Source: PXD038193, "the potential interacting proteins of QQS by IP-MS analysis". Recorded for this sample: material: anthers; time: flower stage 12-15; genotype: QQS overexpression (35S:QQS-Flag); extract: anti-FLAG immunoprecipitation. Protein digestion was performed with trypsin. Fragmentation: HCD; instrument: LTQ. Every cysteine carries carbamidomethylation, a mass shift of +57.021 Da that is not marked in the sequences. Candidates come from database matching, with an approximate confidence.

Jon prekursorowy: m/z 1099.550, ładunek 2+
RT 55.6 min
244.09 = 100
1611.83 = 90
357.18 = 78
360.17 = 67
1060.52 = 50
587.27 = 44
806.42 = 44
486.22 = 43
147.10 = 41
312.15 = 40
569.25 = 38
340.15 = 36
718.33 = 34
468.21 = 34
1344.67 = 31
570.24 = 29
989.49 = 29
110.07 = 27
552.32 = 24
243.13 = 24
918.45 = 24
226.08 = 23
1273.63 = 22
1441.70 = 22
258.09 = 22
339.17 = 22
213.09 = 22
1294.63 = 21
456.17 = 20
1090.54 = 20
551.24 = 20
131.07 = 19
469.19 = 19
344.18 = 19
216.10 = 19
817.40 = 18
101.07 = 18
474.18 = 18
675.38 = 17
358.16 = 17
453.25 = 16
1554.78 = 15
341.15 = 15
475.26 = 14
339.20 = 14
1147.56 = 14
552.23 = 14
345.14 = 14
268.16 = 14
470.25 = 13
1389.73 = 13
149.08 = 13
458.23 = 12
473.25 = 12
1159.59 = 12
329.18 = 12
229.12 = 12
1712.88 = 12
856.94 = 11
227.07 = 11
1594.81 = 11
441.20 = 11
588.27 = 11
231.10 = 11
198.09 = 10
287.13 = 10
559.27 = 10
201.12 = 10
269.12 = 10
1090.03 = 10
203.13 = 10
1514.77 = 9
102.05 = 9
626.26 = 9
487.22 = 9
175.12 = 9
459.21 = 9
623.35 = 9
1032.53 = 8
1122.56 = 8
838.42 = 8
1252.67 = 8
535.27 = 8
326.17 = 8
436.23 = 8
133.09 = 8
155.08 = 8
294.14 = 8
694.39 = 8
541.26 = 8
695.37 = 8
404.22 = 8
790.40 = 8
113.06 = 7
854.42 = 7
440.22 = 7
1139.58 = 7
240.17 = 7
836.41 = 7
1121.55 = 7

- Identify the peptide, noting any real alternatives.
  {"QDIETPGLANVAATVMNLHGF": "99%"}

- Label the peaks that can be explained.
  b2 (244.09), b3 (357.18), y3 (360.17), y10 (1060.52), y16^2 (806.42), b4 (486.22), b5-H2O (569.25), b3-NH3 (340.15), y6 (718.33), b4-H2O (468.21), y13 (1344.67), b5-NH3 (570.24), y9 (989.49), imm H (110.07), internal PGLANV (552.32), internal IE (243.13), y8 (918.45), b2-H2O (226.08), y12 (1273.63), b3-H2O (339.17), internal ET-H2O (213.09), p-H2O^2 (1090.54), b4-NH3 (469.19), internal IET (344.18), a2 (216.10), y7 (817.40), a1 (101.07), internal DIE (358.16), internal PGLAN (453.25), internal PGLA (339.20), internal PGL (268.16), a4 (458.23), y4 (473.25), y11 (1159.59), a3 (329.18), internal DI (229.12), y17 (1712.88), y17^2 (856.94), b2-NH3 (227.07), internal ET (231.10), internal TV (201.12), y15 (1514.77), imm E (102.05), internal DIET (459.21), b11-NH3 M+1 (1122.56), internal IET-H2O (326.17), internal PG (155.08), b8 (854.42), b8-H2O (836.41), b11-NH3 (1121.55)

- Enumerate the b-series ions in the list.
  b2, b3, b4 and b8.

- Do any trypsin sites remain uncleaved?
  No site was missed.

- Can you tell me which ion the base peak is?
  The ion at m/z 244.09 is b2, corresponding to the first 2 residues (QD), charge 1+.

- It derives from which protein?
  Probable 2,3-bisphosphoglycerate-independent phosphoglycerate mutase 2 (PGM2, Q9M9K1), residues 524 to 544 (not unique: other genes encoding it, 1).